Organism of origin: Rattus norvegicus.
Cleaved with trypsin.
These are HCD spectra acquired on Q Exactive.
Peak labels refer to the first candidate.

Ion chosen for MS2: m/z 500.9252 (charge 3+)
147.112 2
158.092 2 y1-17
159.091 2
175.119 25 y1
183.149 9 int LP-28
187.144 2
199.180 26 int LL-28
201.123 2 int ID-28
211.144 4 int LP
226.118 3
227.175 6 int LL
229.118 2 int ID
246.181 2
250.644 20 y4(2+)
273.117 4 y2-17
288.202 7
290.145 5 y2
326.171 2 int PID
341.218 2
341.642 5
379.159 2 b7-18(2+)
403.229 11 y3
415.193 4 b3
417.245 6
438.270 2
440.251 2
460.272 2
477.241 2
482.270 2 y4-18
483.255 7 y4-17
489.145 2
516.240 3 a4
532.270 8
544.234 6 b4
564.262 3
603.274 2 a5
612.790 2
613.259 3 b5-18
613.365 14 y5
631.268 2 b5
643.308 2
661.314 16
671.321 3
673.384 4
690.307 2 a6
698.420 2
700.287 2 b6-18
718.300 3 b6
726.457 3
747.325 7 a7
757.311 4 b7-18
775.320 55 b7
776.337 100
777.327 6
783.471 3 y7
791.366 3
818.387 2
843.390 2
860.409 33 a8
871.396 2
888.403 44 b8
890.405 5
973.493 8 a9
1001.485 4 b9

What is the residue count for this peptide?
13 residues.

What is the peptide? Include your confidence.
REEESSGLLPIDR
Chance of being right: 99%
Could also be: none close

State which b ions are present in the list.
b3, b4, b5, b6, b7, b8 and b9.